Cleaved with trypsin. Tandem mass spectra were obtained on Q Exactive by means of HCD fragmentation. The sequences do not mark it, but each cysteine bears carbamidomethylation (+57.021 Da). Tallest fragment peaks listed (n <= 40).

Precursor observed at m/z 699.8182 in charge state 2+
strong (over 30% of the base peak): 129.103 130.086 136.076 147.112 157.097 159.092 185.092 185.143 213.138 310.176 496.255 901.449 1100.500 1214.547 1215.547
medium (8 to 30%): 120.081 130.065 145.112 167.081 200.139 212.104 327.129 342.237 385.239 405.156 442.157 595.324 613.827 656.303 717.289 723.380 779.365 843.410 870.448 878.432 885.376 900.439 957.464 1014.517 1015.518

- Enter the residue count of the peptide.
  A total of 11 residues.

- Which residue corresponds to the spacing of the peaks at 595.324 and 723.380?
  It works out to 128.056, which fits glutamine (Q) (residue mass 128.059).

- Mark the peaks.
  - imm F, 120.081
- y1-H2O+, 129.103
- y1-NH3+, 130.086
- imm Y, 136.076
- y1+, 147.112
- a2+, 157.097
- imm W, 159.092
- b2-H2O+, 167.081
- b2+, 185.092
- int PN, 212.104
- y2+, 310.176
- int PND, 327.129
- int PNDD, 442.157
- y3+, 496.255
- y4+, 595.324
- y10++, 656.303
- y5+, 723.380
- y6+, 870.448
- b8-H2O+, 885.376
- y8+, 1100.500
- y9+, 1214.547
- y9+ isotope, 1215.547

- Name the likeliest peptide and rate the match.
  SPNDDFQVWYK (prob. 99%)

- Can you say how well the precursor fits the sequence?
  m/z calculated: 699.8199. Resulting error: -2.4 ppm.

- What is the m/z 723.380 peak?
  The peak at m/z 723.380 is the ion y5+, which here means the last 5 residues (QVWYK), charge 1+.

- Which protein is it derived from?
  Uncharacterized protein (LOC112280399, A0A7I4DE27), residues 153 to 163.